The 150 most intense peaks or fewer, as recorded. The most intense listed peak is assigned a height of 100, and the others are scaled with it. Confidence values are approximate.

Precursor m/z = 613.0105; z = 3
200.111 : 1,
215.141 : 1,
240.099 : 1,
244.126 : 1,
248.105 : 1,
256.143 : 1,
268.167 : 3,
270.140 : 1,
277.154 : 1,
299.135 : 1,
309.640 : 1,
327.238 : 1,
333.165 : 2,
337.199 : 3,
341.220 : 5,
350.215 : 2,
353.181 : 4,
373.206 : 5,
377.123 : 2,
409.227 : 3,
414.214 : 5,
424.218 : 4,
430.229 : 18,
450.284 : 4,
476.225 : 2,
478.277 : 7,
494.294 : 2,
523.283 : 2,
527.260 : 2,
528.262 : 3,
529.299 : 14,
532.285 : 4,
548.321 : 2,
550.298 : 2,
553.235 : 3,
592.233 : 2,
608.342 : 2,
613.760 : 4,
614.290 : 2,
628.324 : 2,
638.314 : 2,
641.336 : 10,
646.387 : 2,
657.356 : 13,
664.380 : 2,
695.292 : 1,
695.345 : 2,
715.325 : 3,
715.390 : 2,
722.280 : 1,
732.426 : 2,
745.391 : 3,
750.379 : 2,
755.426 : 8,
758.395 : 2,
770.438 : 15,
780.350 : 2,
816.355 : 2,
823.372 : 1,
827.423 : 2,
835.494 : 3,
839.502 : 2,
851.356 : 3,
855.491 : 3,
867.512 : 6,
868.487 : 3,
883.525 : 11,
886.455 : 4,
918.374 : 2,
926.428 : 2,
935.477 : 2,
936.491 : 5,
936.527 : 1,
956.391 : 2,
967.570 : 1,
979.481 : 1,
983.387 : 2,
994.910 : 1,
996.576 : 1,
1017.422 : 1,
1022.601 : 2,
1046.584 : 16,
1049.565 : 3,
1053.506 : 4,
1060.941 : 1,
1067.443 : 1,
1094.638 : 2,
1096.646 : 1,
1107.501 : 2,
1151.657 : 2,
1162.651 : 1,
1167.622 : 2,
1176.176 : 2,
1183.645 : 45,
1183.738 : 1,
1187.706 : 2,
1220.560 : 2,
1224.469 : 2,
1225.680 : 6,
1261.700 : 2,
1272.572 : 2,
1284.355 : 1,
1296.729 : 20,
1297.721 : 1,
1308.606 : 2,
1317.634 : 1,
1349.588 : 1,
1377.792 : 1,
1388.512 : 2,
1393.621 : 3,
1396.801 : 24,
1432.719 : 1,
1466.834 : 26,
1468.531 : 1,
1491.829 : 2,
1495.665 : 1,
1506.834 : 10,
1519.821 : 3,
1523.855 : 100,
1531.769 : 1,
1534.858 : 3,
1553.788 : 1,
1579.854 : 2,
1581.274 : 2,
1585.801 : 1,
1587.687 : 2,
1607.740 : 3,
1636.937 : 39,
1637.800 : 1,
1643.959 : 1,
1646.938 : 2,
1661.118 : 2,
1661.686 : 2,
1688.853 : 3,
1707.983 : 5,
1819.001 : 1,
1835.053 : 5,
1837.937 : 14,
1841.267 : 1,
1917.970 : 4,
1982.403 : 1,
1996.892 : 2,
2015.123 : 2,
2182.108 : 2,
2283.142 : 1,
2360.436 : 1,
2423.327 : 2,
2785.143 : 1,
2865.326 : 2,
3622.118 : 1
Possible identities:
1. EAIGAVIHYLLQVGPEK [99%]
Modifications: none; Elemental formula: C85H137N21O24; Calculated monoisotopic mass: 1836.0145 Da; Mass error: -2.6 ppm; Backbone bonds with an ion: 13 of 16; Organism: Mus musculus; Measured neutral mass: 1836.010 Da; Order not fixed by the main ion series: A5-V6, P15-K17
Peak assignments: 373.206: y3 | 430.229: y4 | 529.299: y5 | 657.356: y6 | 770.438: y7 | 883.525: y8 | 1046.584: y9 | 1183.645: y10 | 1296.729: y11 | 1466.834: y13 | 1523.855: y14 | 1636.937: y15 | 1707.983: y16 | 1377.792: y12-H2O | 1506.834: y14-NH3 | 353.181: b4-H2O | 424.218: b5-H2O | 523.283: b6-H2O | 936.491: b9-H2O | 1162.651: b11-H2O | 277.154: internal YL | 341.220: internal LQV | 350.215: internal VIH | 414.214: internal IHY | 1297.721: y11 iso1

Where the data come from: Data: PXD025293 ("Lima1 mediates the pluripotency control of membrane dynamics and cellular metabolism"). The sample was taken from Mus musculus. The sample: treatment: proximity-dependent biotinylation of Lima1 interactors; extract: anti-biotin antibody enrichment of biotinylated peptides. The proteins had been digested by trypsin. These spectra were measured on timsTOF Pro. Fragment peaks have been charge-reduced to 1+ wherever their charge could be determined.